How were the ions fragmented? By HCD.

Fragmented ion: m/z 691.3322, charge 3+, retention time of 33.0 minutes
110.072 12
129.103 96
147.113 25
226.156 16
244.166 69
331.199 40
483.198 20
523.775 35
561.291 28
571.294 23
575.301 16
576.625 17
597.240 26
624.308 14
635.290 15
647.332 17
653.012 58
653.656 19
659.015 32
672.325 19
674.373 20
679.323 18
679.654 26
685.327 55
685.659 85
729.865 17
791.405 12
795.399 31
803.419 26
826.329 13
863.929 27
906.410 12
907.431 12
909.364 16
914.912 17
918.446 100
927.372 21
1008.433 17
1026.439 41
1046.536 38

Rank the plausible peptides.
{"[Carbamyl]-GSGSHNWGTVKDELTESPK": "99%"}

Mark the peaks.
110.07 = Imm-H | 129.10 = y_1-H2O | 147.11 = y_1 | 226.16 = y_2-H2O | 244.17 = y_2 | 331.20 = y_3 | 523.78 = y_9^2+ | 561.29 = y_5 | 635.29 = b_12^2+ | 674.37 = y_6 | 685.33 = prec-H2O^3+ | 685.66 = prec-NH3^3+ | 803.42 = y_7 | 826.33 = b_8 | 906.41 = b_17-NH3^2+ | 909.36 = b_9-H2O | 914.91 = b_17^2+ | 918.45 = y_8 | 927.37 = b_9 | 1008.43 = b_10-H2O | 1026.44 = b_10 | 1046.54 = y_9